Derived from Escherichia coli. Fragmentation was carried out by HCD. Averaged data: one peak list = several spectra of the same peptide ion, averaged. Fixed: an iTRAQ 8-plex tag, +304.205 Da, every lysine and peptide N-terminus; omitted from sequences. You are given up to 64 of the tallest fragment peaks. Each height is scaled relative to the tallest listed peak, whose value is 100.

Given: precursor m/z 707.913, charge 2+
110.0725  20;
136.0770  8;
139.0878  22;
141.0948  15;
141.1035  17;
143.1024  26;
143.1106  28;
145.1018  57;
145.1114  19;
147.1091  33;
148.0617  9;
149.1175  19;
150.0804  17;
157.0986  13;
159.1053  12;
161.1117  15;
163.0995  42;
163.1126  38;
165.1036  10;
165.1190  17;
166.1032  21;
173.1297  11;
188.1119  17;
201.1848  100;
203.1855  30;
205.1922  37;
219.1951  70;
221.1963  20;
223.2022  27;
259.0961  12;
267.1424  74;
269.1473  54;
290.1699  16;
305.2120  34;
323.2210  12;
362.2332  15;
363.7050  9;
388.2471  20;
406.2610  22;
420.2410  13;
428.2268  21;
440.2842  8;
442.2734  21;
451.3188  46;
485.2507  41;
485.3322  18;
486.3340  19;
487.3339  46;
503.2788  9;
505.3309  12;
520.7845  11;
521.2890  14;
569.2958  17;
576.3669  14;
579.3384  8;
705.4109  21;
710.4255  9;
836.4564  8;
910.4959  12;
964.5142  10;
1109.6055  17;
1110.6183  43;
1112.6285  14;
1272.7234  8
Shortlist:
* TVAEMQK [90%]
Mods: only the fixed ones; Molecular formula: C47[13C]14H107N15[15N]2O18S; Calculated monoisotopic mass: 1413.8111 Da; Order not shown by the fragments: none
Labelled peaks: 451.3188 (y1); 305.2120 (whole tag); 406.2610 (b1); 705.4109 (b4); 576.3669 (b3); 420.2410 (y4^2); 505.3309 (b2); 910.4959 (y5); 964.5142 (b6); 710.4255 (y3); 836.4564 (b5)